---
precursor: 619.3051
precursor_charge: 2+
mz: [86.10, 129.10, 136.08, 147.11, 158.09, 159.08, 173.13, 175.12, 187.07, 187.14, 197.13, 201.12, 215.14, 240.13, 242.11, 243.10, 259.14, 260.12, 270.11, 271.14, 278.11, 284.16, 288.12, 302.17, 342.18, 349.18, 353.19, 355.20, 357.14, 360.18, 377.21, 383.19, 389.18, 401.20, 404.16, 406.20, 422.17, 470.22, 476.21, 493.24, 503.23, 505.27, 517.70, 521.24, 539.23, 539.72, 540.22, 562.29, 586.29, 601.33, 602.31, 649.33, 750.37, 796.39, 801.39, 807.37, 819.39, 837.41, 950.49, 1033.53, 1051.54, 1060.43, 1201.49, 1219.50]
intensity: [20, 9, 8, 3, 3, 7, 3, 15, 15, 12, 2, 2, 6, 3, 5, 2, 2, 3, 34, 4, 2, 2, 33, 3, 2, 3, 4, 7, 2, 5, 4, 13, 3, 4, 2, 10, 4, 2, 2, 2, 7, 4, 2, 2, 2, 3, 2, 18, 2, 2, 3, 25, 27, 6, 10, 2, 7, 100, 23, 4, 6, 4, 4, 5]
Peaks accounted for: 86.10 L/I immonium; 158.09 y1-NH3; 159.08 a2; 173.13 internal IS-CO; 175.12 y1; 187.07 b2; 187.14 internal TI-CO; 197.13 internal TI-H2O; 201.12 internal IS; 215.14 internal TI; 260.12 a3; 270.11 b3-H2O; 284.16 internal TIS-H2O; 288.12 b3; 302.17 internal TIS; 349.18 y3; 383.19 b4-H2O; 389.18 y4-NH3; 401.20 b4; 406.20 y4; 470.22 b5-H2O; 505.27 y5; 562.29 y6; 649.33 y7; 750.37 y8; 819.39 y9-H2O; 837.41 y9; 950.49 y10; 1033.53 y11-H2O; 1051.54 y11
Leading candidate: DATISTSGVGSSR
Confidence in the match: 0.99
Chemical formula: C48H84N16O22
Theoretical neutral mass: 1236.5946 Da
Mass error: +0.8 ppm
Matched intensity: 76%
Cleavages seen: 10 of 12
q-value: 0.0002
Protein match: Peptide/opine/nickel ABC uptake transporter, permease protein (dppC, A0A060HKX8)
Taxon: Nitrososphaera viennensis
Neutral mass: 1236.596 Da

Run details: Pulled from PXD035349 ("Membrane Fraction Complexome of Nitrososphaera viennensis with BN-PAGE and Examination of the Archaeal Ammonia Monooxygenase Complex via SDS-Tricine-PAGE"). The origin of the sample is Nitrososphaera viennensis EN76. Conditions of this sample: strain: EN76; material: membrane fraction; medium: freshwater medium with ammonium chloride and pyruvate; setting: continuous bioreactor culture; extract: n-dodecyl-beta-D-maltoside solubilised membrane proteins, gel bands. Digestion of the proteins employed trypsin. The mass spectrometer used for acquisition was Q Exactive HF. Note that fragments of known charge are reported as if singly charged.